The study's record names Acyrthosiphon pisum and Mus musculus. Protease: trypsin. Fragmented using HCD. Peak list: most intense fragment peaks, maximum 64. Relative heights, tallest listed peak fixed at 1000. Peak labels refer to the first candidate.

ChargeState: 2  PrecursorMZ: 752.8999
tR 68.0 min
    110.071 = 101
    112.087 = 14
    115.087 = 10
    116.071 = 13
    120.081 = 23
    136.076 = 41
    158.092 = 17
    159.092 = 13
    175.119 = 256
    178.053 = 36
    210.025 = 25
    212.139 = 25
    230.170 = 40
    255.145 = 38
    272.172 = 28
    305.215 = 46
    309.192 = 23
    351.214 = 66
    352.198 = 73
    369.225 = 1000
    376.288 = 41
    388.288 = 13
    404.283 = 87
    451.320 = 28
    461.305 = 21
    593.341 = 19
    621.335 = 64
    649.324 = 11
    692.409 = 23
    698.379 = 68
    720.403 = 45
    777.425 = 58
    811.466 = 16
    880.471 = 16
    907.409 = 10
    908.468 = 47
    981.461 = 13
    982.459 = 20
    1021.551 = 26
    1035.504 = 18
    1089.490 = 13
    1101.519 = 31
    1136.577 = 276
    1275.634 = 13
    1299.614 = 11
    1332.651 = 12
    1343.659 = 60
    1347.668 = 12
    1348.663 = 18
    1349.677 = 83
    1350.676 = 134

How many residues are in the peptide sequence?
It has 11 residues.

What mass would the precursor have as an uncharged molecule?
That works out to 1503.785 Da: (m/z − 1.00728) × 2.

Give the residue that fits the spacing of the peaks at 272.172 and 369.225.
The spacing of 97.053 matches proline (P), whose residue mass is 97.053.

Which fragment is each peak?
175.119 y1 | 272.172 y2 | 369.225 y3 | 1101.519 y10 | 404.283 b1 | 461.305 b2 | 621.335 b3 | 720.403 b4 | 777.425 b5 | 908.468 b6 | 1021.551 b7 | 1136.577 b8 | 158.092 y1-17 | 255.145 y2-17 | 351.214 y3-18 | 352.198 y3-17 | 376.288 a1 | 593.341 a3 | 692.409 a4 | 880.471 a6 | 112.087 Imm-R-17 | 305.215 whole tag

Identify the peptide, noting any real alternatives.
(+304.21)-VGC(+57.02)VGMLDPPR
Confidence: 99%
Lower-ranked matches: none

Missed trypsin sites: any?
Missed sites: 0.